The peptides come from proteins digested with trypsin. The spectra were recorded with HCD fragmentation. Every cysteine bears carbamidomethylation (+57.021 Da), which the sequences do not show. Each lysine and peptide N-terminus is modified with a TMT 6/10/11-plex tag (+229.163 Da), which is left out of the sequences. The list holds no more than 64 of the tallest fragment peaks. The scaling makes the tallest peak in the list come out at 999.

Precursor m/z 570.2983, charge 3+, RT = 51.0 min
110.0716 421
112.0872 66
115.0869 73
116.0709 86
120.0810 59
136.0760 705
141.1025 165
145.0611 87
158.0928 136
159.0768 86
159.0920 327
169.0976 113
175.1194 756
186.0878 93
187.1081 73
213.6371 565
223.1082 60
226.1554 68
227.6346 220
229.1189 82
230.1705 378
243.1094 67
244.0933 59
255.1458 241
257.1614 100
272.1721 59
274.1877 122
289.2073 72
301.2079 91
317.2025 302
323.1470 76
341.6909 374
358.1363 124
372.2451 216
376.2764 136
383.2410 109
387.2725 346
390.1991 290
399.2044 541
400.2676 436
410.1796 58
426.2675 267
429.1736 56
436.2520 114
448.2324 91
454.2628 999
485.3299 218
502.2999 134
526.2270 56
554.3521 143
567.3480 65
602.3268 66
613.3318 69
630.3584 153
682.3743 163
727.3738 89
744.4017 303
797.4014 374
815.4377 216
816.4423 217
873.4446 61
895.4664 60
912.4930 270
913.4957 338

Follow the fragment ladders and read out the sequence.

For the precursor at m/z 570.2983 in charge state 3+, the neutral mass is 1707.873 Da.

Stepping through the y ions from the C-terminus, beginning from water plus a proton (19.018):
y1 175.1194: +156.1016 = R
y2 274.1877: +99.0683 = V
y3 387.2725: +113.0848 = L/I
y4 502.2999: +115.0274 = D
y5 630.3584: +128.0585 = Q
y6 744.4017: +114.0433 = N
y7 815.4377: +71.0360 = A
y8 912.4930: +97.0553 = P
Difference between MH+ and the last y ion: 796.39 = an unresolved gap

b ladder (N-terminus first), start = proton (1.007):
b1 317.2025: +316.1952 = S with the terminal +229.16
b2 454.2628: +137.0603 = H
b3 567.3480: +113.0852 = L/I
b4 682.3743: +115.0263 = D
b5 797.4014: +115.0271 = D

Spectrum assigned to SHLDDPANQDIVR (calc. 1707.874 Da). Note that the steps do not separate L from I.

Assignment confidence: almost certain
Assigned peaks: 454.2628 = b2, 175.1194 = y1, 399.2044 = b5^2, 110.0716 = Imm-H, 230.1705 = intact tag, 341.6909 = b4^2, 797.4014 = b5, 387.2725 = y3, 744.4017 = y6, 317.2025 = b1, 390.1991 = b5-18^2, 912.4930 = y8, 426.2675 = a2, 227.6346 = b2^2, 816.4423 = y7 iso1, 815.4377 = y7, 141.1025 = PA-28 internal, 682.3743 = b4, 630.3584 = y5, 158.0928 = y1-17, 502.2999 = y4, 358.1363 = NQD internal, 274.1877 = y2, 436.2520 = b2-18, 169.0976 = PA internal, 257.1614 = y2-17, 186.0878 = AN internal, 448.2324 = y8-17^2, 727.3738 = y6-17, 229.1189 = LD internal, 289.2073 = a1, 613.3318 = y5-17, 243.1094 = NQ internal, 112.0872 = Imm-R-17, 567.3480 = b3, 895.4664 = y8-17, 244.0933 = QD internal, 429.1736 = ANQD internal, 526.2270 = PANQD internal